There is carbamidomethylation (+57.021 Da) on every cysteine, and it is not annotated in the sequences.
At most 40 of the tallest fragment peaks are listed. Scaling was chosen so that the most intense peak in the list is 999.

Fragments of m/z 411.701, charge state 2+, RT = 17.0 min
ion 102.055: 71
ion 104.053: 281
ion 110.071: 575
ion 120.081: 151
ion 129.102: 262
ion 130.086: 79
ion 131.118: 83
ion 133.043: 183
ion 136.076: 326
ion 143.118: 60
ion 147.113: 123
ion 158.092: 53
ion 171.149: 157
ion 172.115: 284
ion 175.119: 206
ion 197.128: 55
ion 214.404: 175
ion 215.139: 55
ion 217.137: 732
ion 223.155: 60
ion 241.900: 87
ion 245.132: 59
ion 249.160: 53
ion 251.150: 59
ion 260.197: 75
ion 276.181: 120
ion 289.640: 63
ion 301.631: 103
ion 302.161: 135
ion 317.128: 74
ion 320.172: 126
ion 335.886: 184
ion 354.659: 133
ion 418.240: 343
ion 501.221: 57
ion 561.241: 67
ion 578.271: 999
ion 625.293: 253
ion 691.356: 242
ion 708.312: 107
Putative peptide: MLCGVSR
Confidence in the match: 0.95
Modifications: only the fixed ones; Share of listed intensity explained: 45%; Bond coverage: 4 of 6; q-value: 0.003; Protein: Vitamin K-dependent protein Z (proz.L, A0A1L8HH14); Residues: 352-358; Precursor neutral mass: 821.387 Da; Stretches of unproven order: G4-S6
Ion assignments:
ion 102.055: 71 <?>
ion 104.053: 281 <M immonium>
ion 110.071: 575 <?>
ion 120.081: 151 <?>
ion 129.102: 262 <?>
ion 130.086: 79 <?>
ion 131.118: 83 <?>
ion 133.043: 183 <C(cam) immonium>
ion 136.076: 326 <?>
ion 143.118: 60 <?>
ion 147.113: 123 <?>
ion 158.092: 53 <y1-17>
ion 171.149: 157 <?>
ion 172.115: 284 <?>
ion 175.119: 206 <y1>
ion 197.128: 55 <?>
ion 214.404: 175 <?>
ion 215.139: 55 <?>
ion 217.137: 732 <a2>
ion 223.155: 60 <?>
ion 241.900: 87 <?>
ion 245.132: 59 <b2>
ion 249.160: 53 <?>
ion 251.150: 59 <?>
ion 260.197: 75 <?>
ion 276.181: 120 <?>
ion 289.640: 63 <y5^2>
ion 301.631: 103 <?>
ion 302.161: 135 <?>
ion 317.128: 74 <internal-CGV>
ion 320.172: 126 <?>
ion 335.886: 184 <?>
ion 354.659: 133 <?>
ion 418.240: 343 <y4>
ion 501.221: 57 <?>
ion 561.241: 67 <y5-17>
ion 578.271: 999 <y5>
ion 625.293: 253 <?>
ion 691.356: 242 <y6>
ion 708.312: 107 <?>

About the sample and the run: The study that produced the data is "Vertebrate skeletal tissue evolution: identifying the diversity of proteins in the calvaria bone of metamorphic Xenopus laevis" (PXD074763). The sample under study is from Xenopus laevis. Sample details: material: calvaria bone (frontoparietal); time: stage NF60 (metamorphic tadpole). The digesting enzyme was trypsin. These are HCD spectra acquired on Q Exactive HF-X.